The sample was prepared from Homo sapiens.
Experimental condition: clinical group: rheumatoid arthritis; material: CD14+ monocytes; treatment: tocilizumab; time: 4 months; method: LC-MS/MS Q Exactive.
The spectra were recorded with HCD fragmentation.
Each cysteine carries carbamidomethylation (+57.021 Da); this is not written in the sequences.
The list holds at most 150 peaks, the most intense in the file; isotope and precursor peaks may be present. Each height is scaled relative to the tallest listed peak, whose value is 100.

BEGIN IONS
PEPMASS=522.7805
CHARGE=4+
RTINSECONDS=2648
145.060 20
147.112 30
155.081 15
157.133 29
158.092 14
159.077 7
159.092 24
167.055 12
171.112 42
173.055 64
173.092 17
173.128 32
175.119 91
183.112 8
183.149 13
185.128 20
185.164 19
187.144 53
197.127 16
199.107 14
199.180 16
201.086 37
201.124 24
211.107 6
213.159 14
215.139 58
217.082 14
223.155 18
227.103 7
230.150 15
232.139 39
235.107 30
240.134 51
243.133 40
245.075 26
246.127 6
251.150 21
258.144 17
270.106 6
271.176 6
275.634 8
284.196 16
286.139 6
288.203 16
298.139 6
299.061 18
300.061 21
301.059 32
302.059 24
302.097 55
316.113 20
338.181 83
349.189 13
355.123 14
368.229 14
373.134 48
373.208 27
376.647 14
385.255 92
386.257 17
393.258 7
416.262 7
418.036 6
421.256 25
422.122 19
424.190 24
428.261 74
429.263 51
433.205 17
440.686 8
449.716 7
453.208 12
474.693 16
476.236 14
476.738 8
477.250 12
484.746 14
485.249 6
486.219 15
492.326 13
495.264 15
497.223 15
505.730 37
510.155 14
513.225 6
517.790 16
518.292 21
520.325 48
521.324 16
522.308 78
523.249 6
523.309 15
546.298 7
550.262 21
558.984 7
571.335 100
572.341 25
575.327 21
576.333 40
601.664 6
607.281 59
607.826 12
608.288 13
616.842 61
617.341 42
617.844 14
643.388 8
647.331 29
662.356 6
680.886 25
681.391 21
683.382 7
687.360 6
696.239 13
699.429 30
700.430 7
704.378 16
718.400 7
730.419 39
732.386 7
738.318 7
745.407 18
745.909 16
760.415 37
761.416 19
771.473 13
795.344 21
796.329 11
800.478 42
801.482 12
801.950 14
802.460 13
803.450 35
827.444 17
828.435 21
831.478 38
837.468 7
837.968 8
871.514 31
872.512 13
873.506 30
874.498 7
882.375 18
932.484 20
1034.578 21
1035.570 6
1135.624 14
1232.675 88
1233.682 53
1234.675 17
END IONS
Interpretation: IGDEAIEKPTYATKWPIR [firm]
PTMs: none
Formula: C96H150N24O28
Theoretical neutral mass: 2087.1051 Da
Explained intensity: 34%
Source protein: Actin-related protein 3 (ACTR3, P61158)
Organism: Homo sapiens
Measured neutral mass: 2087.093 Da
Residues the ladder does not order: I1-G2
Peaks accounted for: 571.34 (y4), 385.26 (y3), 175.12 (y1), 1232.68 (y10), 616.84 (y10++), 302.10 (internal-GDE), 1233.68 (y10 isotope), 373.13 (internal-GDEA), 171.11 (b2), 800.48 (y6), 617.34 (y10++ isotope), 871.51 (y7), 699.43 (y5), 680.89 (y11++), 572.34 (y4 isotope), 159.09 (Imm-W), 681.39 (y11++ isotope), 1034.58 (y8), 316.11 (internal-DEA), 745.41 (y12++), 433.21 (internal-PTYA), 1234.68 (y10 2nd isotope), 258.14 (a3), 386.26 (y3 isotope), 745.91 (y12++ isotope), 517.79 (y8++), 288.20 (y2), 486.22 (b5), 158.09 (y1-NH3), 368.23 (y3-NH3), 801.95 (y13++), 617.84 (y10++ 2nd isotope), 1135.62 (y9), 872.51 (y7 isotope), 801.48 (y6 isotope), 477.25 (b9++), 837.97 (y14++ isotope), 700.43 (y5 isotope), 837.47 (y14++), 286.14 (b3), 601.66 (y15+++), 271.18 (y2-NH3)